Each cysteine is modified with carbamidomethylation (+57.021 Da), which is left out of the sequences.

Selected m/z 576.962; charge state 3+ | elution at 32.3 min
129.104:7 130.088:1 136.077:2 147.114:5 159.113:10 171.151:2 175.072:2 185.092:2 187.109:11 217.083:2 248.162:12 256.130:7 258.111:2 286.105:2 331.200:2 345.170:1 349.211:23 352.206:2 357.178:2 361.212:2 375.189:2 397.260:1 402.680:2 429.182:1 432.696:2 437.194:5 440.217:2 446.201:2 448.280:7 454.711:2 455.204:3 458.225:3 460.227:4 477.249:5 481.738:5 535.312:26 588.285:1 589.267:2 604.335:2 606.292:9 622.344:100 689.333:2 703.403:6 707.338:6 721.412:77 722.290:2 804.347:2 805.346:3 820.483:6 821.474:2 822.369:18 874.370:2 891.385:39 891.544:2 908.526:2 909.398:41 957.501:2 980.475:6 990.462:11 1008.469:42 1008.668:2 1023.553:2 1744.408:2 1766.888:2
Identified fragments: 147.114 = y1 +K, 248.162 = y2 +T, 349.211 = y3 +T, 448.280 = y4 +V, 535.312 = y5 +S, 622.344 = y6 +S, 721.412 = y7 +V, 361.212 = y7(2+), 820.483 = y8 +V, 477.249 = b4, 606.292 = b5 +E, 707.338 = b6 +T, 822.369 = b7 +D, 909.398 = b8 +S, 455.204 = b8(2+), 1008.469 = b9 +V, 129.104 = y1-H2O, 130.088 = y1-NH3, 331.200 = y3-H2O, 604.335 = y6-H2O, 703.403 = y7-H2O, 352.206 = y7-H2O(2+), 460.227 = b4-NH3, 588.285 = b5-H2O, 589.267 = b5-NH3, 689.333 = b6-H2O, 345.170 = b6-H2O(2+), 805.346 = b7-NH3, 402.680 = b7-H2O(2+), 891.385 = b8-H2O, 446.201 = b8-H2O(2+), 990.462 = b9-H2O, 980.475 = a9, 159.113 = internal-SV-CO, 175.072 = internal-SS, 187.109 = internal-SV, 217.083 = internal-TD, 258.111 = internal-QE, 375.189 = internal-SSVT, 136.077 = Imm-Y
Shortlist:
- KGYQETDSVVSSVTTK	0.99
Modifications: none; Chemical formula: C73H121N19O29; Matched intensity: 90%; Protein: P2X purinoceptor 4 (P2RX4, Q99571); Position in protein: 52-67; Organism: Homo sapiens; Order taken from the database: K1-Q4

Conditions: Species of origin: Homo sapiens. Precursor fragmentation: HCD.